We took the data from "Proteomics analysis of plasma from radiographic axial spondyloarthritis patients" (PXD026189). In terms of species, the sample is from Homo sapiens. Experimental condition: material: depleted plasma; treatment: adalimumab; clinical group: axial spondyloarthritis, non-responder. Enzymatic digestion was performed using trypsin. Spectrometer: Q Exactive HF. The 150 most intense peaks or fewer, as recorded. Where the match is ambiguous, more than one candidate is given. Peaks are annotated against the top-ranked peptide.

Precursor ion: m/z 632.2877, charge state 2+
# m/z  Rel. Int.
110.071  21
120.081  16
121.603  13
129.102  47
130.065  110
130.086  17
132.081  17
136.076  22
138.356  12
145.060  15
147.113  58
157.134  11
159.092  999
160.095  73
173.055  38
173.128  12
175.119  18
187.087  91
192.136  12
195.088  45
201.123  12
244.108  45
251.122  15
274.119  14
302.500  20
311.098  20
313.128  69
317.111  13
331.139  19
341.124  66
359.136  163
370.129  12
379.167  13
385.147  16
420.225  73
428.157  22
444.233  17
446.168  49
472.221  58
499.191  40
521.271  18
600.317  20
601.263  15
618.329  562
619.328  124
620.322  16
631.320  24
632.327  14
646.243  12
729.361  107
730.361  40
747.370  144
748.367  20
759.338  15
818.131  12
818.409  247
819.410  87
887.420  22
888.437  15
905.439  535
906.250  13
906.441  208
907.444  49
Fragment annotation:
| m/z | ion |
|---|---|
| 147.113 | y1 +K |
| 420.225 | y3 +C(cam)I |
| 521.271 | y4 +T |
| 618.329 | y5 +P |
| 747.370 | y6 +Q(deam) |
| 818.409 | y7 +A |
| 905.439 | y8 +S |
| 173.055 | b2 +DG |
| 359.136 | b3 +W |
| 446.168 | b4 +S |
| 646.243 | b6 +AQ(deam) |
| 129.102 | y1-H2O |
| 130.086 | y1-NH3 |
| 600.317 | y5-H2O |
| 729.361 | y6-H2O |
| 887.420 | y8-H2O |
| 341.124 | b3-H2O |
| 428.157 | b4-H2O |
| 499.191 | b5-H2O |
| 145.060 | a2 |
| 331.139 | a3 |
| 244.108 | internal GW |
| 274.119 | internal WS |
| 472.221 | internal PTC(cam)I |
| 159.092 | imm W |
| 160.095 | imm W isotope |
| 619.328 | y5 isotope |
| 730.361 | y6-H2O isotope |
| 748.367 | y6 isotope |
| 819.410 | y7 isotope |
| 906.441 | y8 isotope |
| 907.444 | y8 2nd isotope |
Proposed peptide: DGWSAQ(deam)PTC(cam)IK (confident, 99%)
Modifications: deamidation on Q6 and carbamidomethylation on C9
Monoisotopic mass: 1262.5601 Da
Bond coverage: 8 of 10
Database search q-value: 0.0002
From protein: Complement factor H (CFH, P08603)